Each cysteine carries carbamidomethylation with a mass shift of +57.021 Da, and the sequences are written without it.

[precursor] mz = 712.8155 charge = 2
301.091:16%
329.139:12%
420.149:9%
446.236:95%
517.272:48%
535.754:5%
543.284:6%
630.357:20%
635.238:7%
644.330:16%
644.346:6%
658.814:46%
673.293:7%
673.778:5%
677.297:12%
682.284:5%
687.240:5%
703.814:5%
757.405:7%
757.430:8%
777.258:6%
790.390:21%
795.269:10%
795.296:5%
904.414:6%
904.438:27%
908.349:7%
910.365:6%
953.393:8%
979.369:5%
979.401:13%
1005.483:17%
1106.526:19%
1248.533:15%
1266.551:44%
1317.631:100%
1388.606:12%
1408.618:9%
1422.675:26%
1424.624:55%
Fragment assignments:
446.236: y4
1424.624: parent
517.272: y5
1266.551: y11
904.438: y8
790.390: y7
630.357: y6
1106.526: y10
1005.483: y9
301.091: b3-H2O
1248.533: y11-H2O
979.401: b9
677.297: y12++
795.269: b7
420.149: b4
908.349: b8
635.238: b6
777.258: b7-H2O
703.814: parent-H2O++
Possible peptides:
#1 ASCTTNCLAPMAK, probability 99%
Modifications: only the fixed ones; Chemical formula: C56H97N17O20S3; Calculated monoisotopic mass: 1423.6258 Da; Share of listed intensity explained: 59%; Bonds covered: 9 of 12; Protein: Glyceraldehyde-3-phosphate dehydrogenase C (gapC, P58072); Location: 148-160; Neutral mass: 1423.616 Da; Specificity: one end was not made by the enzyme; Order taken from the database: P10-K13

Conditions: Proteolysis: trypsin.